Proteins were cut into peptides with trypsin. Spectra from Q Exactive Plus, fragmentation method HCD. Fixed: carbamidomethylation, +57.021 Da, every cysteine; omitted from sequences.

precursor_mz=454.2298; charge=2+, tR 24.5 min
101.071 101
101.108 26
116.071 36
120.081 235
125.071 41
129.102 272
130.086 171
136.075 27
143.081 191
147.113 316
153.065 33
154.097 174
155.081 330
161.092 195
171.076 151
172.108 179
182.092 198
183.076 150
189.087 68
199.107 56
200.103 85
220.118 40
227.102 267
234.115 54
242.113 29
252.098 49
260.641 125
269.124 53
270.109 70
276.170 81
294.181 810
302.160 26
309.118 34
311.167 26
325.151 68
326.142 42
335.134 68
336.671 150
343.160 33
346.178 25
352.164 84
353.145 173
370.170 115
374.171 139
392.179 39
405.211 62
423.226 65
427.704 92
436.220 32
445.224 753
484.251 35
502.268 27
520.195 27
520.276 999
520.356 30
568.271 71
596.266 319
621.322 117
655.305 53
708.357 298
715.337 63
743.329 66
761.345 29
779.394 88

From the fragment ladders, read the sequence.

A precursor at m/z 454.2298 with charge 2+ means a neutral mass of 906.445 Da.

The y ions, taken from the C-terminus, build up from water plus a proton (19.018):
y1 147.113: +128.095 = K
y2 294.181: +147.068 = F
y3 423.226: +129.045 = E
y4 520.276: +97.050 = P
y5 621.322: +101.046 = T
y6 708.357: +87.035 = S
y7 779.394: +71.037 = A
Last y -> MH+ (whole peptide): 128.06 = Q

With a proton (1.007) as the starting point, the b ladder from the N-terminus reads:
b2 200.103: +199.096 = a mass that would fit A + Q
b? 761.345: +561.242 = a gap, not read here
The gap from the last b ion to the whole peptide (MH+, less water) is 128.10, which corresponds to K

This spectrum was matched to QASTPEFK, which has a computed mass of 906.445 Da.

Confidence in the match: secure, 99%
Identified fragments:
101.071	a1
101.108	imm. K
120.081	imm. F
129.102	y1-H2O
130.086	y1-NH3
147.113	y1
161.092	int ST-CO
171.076	int ST-H2O
172.108	a2
182.092	b2-H2O
183.076	b2-NH3
189.087	int ST
199.107	int TP
200.103	b2
227.102	int PE
260.641	y4 2+
269.124	b3-H2O
270.109	b3-NH3
276.170	y2-H2O
294.181	y2
302.160	y5-H2O 2+
311.167	y5 2+
370.170	b4-H2O
374.171	int PEF
405.211	y3-H2O
423.226	y3
445.224	prec-H2O 2+
502.268	y4-H2O
520.276	y4
596.266	b6-H2O
621.322	y5
708.357	y6
743.329	b7-H2O
761.345	b7
779.394	y7